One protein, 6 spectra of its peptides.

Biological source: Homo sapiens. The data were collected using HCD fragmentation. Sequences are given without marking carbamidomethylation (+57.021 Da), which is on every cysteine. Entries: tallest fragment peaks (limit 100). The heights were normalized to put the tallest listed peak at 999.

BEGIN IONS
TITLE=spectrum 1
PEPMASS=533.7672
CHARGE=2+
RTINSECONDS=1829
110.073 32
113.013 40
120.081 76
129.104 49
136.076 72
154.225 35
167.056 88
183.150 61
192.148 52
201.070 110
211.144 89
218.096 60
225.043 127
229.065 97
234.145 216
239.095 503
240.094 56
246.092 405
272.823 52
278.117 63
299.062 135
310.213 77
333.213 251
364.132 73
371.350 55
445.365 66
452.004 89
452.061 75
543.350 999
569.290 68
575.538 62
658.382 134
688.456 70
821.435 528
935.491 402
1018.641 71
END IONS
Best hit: MNYDPIVSK
ID confidence: firm
Other contenders: none
Fragment assignments: 129.10 [y1-H2O], 136.08 [immonium Y], 183.15 [int. PI-CO], 211.14 [int. PI], 218.10 [a2], 229.07 [b2-NH3], 234.15 [y2], 246.09 [b2], 310.21 [int. PIV], 333.21 [y3], 543.35 [y5], 658.38 [y6], 821.44 [y7], 935.49 [y8]

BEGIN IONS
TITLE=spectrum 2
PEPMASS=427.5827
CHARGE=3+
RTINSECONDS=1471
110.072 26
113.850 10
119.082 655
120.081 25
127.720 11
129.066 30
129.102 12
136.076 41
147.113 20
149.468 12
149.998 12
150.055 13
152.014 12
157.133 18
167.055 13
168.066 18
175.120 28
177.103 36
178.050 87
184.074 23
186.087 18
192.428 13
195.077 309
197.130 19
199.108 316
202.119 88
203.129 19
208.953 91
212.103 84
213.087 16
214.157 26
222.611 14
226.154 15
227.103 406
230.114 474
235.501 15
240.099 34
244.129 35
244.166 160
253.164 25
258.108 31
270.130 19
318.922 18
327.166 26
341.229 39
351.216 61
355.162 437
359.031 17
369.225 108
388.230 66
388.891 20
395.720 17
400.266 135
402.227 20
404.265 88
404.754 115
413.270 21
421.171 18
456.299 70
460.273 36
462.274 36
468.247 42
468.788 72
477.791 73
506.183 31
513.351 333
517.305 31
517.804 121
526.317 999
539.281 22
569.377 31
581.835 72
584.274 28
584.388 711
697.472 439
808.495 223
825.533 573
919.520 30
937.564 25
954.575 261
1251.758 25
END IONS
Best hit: TQPEQLALRPK
ID confidence: firm
Other contenders: none
Fragment assignments: 129.10 [y1-H2O], 147.11 [y1], 199.11 [int. PE-CO], 202.12 [a2], 212.10 [b2-H2O], 213.09 [b2-NH3], 226.15 [y2-H2O], 227.10 [int. PE], 230.11 [b2], 240.10 [int. EQ-H2O], 244.17 [y2], 258.11 [int. EQ], 327.17 [b3], 341.23 [int. ALR], 351.22 [y9+++], 355.16 [int. QPE], 400.27 [y3], 404.75 [y7-NH3++], 413.27 [y7++], 468.25 [int. PEQL], 468.79 [y8-H2O++], 477.79 [y8++], 513.35 [y4], 517.80 [y9-NH3++], 526.32 [y9++], 539.28 [int. PEQLA], 581.84 [y10-NH3++], 584.27 [b5], 584.39 [y5], 697.47 [y6], 825.53 [y7], 954.58 [y8]

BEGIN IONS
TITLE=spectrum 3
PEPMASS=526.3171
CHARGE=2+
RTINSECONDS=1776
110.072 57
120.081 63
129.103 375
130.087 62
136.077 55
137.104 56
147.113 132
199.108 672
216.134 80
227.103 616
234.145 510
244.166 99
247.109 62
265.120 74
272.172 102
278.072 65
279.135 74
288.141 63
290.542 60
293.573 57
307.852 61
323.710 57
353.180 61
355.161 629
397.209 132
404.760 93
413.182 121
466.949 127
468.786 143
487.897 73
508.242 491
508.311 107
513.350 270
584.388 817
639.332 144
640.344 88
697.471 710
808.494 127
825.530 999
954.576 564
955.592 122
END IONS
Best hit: PEQLALRPK
ID confidence: firm
Other contenders: none
Fragment assignments: 129.10 [y1-H2O], 130.09 [y1-NH3], 147.11 [y1], 199.11 [a2], 227.10 [b2], 244.17 [y2], 355.16 [b3], 404.76 [y7-NH3++], 468.79 [y8-H2O++], 513.35 [y4], 584.39 [y5], 697.47 [y6], 825.53 [y7], 954.58 [y8]

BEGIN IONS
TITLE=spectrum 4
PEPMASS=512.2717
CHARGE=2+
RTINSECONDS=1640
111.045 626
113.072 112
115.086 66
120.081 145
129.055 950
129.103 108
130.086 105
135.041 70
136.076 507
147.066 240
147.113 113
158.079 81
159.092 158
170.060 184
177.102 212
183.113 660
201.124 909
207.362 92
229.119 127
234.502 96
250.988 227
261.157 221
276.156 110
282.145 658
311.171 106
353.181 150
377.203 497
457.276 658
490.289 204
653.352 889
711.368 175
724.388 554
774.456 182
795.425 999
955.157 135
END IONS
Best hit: EVAAYLTEK
ID confidence: firm
Other contenders: none
Fragment assignments: 129.10 [y1-H2O], 130.09 [y1-NH3], 136.08 [immonium Y], 147.11 [y1], 201.12 [a2], 229.12 [b2], 276.16 [y2], 282.15 [b3-H2O], 353.18 [b4-H2O], 377.20 [y3], 490.29 [y4], 653.35 [y5], 724.39 [y6], 795.43 [y7]

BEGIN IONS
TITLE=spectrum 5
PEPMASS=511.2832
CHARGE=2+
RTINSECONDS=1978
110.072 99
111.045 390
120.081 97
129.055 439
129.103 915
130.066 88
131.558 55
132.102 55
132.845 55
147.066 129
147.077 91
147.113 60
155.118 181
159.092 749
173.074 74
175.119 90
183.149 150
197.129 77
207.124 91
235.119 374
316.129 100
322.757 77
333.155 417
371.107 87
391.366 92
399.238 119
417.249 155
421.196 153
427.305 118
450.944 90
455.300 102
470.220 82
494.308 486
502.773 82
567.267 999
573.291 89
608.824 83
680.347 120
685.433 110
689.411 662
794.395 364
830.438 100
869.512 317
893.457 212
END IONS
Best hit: KVNIPHWQ
ID confidence: firm
Other contenders: none
Fragment assignments: 110.07 [immonium H], 147.08 [y1], 159.09 [immonium W], 207.12 [int. PH-CO], 235.12 [int. PH], 316.13 [y2-NH3], 333.16 [y2], 421.20 [int. PHW], 427.31 [a4], 455.30 [b4], 470.22 [y3], 502.77 [p-NH3++], 567.27 [y4], 680.35 [y5], 689.41 [b6], 794.40 [y6], 893.46 [y7]

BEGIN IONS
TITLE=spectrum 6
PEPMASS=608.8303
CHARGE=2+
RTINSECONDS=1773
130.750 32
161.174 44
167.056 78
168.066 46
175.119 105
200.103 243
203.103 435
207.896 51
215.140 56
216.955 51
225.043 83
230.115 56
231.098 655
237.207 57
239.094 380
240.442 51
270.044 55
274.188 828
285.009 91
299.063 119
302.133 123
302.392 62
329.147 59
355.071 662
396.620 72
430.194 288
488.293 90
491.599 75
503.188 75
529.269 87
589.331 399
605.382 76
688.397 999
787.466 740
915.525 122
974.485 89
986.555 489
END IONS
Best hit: TEAQVVTVDVR
ID confidence: firm
Other contenders: none
Fragment assignments: 175.12 [y1], 200.10 [int. AQ], 203.10 [a2], 231.10 [b2], 274.19 [y2], 302.13 [b3], 329.15 [int. EAQ], 430.19 [b4], 529.27 [b5], 589.33 [y5], 688.40 [y6], 787.47 [y7], 915.53 [y8], 986.56 [y9]

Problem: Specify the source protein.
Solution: Apoptosis-inducing factor 3 (AIFM3, Q96NN9).

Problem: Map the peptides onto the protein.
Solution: TQPEQLALRPK (244-254), PEQLALRPK (246-254), TEAQVVTVDVR (266-276), EVAAYLTEK (346-354), KVNIPHWQ (480-487), MNYDPIVSK (561-569).

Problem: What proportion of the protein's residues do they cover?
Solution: 48 of 605 residues (8%).